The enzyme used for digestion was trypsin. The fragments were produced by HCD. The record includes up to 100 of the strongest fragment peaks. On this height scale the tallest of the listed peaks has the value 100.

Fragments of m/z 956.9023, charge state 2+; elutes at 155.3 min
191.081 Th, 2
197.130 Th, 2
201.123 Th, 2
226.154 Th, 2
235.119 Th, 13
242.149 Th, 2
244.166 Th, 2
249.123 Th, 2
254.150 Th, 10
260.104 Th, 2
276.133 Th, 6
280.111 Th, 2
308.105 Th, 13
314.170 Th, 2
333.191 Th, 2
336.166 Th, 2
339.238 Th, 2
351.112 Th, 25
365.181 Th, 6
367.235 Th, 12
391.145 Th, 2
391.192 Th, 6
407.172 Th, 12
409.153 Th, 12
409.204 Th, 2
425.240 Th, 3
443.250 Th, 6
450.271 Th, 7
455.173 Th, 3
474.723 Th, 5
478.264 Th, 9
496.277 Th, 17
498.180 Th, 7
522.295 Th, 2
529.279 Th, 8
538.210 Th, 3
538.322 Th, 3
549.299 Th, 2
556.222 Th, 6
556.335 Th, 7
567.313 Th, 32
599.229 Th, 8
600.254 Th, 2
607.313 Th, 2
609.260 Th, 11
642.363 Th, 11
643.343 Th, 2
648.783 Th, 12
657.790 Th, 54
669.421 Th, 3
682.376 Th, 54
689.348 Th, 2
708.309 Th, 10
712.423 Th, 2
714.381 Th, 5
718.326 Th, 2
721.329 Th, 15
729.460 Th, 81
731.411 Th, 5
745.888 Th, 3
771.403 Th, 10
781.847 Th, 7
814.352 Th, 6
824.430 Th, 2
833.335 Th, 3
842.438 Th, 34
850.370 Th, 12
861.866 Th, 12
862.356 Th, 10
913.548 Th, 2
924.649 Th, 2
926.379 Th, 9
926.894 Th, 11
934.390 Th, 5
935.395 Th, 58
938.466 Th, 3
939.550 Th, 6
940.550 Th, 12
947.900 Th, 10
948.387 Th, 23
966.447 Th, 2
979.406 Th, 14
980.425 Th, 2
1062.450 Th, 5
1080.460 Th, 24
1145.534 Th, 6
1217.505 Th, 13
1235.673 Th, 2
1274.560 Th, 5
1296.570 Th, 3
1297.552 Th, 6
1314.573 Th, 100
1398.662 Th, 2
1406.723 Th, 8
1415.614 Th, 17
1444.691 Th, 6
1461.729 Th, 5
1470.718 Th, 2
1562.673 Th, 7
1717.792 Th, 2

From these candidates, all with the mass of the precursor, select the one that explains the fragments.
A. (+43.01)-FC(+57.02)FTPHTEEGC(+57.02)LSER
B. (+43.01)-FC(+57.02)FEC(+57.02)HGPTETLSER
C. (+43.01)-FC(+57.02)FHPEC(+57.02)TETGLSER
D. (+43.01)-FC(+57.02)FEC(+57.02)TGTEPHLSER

A fits best.

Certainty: 0.99
Fragment matches: 191.081 b1 | 201.123 internal LS | 235.119 internal PH | 249.123 internal FT | 280.111 internal C(+57.02)F-28 | 308.105 internal C(+57.02)F | 336.166 internal TPH | 351.112 b2 | 391.145 internal C(+57.02)FT-18 | 391.192 y3 | 409.153 internal C(+57.02)FT | 498.180 b3 | 599.229 b4 | 600.254 y10-18^2+ | 609.260 y10^2+ | 648.783 y11-18^2+ | 657.790 y11^2+ | 708.309 y12^2+ | 721.329 y6 | 781.847 y13^2+ | 833.335 b6 | 850.370 y7 | 861.866 y14^2+ | 934.390 b7 | 947.900 precursor-18^2+ | 948.387 precursor-17^2+ | 979.406 y8 | 1062.450 y9-18 | 1080.460 y9 | 1217.505 y10 | 1296.570 y11-18 | 1297.552 y11-17 | 1314.573 y11 | 1415.614 y12 | 1562.673 y13